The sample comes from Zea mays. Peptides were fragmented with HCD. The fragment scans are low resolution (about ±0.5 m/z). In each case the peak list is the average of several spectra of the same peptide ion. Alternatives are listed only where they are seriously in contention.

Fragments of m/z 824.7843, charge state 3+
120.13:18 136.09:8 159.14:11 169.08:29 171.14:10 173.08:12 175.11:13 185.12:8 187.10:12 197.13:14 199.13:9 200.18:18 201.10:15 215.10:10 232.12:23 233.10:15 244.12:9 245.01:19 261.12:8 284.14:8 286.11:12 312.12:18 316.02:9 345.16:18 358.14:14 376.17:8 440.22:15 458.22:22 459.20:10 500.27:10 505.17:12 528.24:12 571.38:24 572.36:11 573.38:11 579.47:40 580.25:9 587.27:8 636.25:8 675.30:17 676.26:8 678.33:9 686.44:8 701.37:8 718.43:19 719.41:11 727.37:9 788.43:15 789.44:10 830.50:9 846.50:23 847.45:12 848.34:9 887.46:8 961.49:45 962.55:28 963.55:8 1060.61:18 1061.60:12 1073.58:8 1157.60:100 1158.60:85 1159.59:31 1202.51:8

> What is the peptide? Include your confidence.
LFDELGIVADELPVDQFILLGR [99%]

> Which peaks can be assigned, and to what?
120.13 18 imm(F)
136.09 8 unknown
159.14 11 unknown
169.08 29 unknown
171.14 10 unknown
173.08 12 y3²⁺
175.11 13 y1
185.12 8 unknown
187.10 12 unknown
197.13 14 unknown
199.13 9 unknown
200.18 18 unknown
201.10 15 unknown
215.10 10 y2-NH3
232.12 23 y2
233.10 15 unknown
244.12 9 unknown
245.01 19 unknown
261.12 8 b2
284.14 8 unknown
286.11 12 unknown
312.12 18 unknown
316.02 9 unknown
345.16 18 y3
358.14 14 b3-H2O
376.17 8 b3
440.22 15 y4-H2O
458.22 22 y4
459.20 10 unknown
500.27 10 unknown
505.17 12 b4
528.24 12 unknown
571.38 24 y5
572.36 11 y5 M+1
573.38 11 unknown
579.47 40 y10²⁺
580.25 9 unknown
587.27 8 unknown
636.25 8 unknown
675.30 17 b6
676.26 8 b6 M+1
678.33 9 unknown
686.44 8 unknown
701.37 8 y6-NH3
718.43 19 y6
719.41 11 y6 M+1
727.37 9 unknown
788.43 15 b7
789.44 10 unknown
830.50 9 unknown
846.50 23 y7
847.45 12 y7 M+1
848.34 9 unknown
887.46 8 b8
961.49 45 y8
962.55 28 y8 M+1
963.55 8 unknown
1060.61 18 y9
1061.60 12 y9 M+1
1073.58 8 b10
1157.60 100 y10
1158.60 85 y10 M+1
1159.59 31 unknown
1202.51 8 b11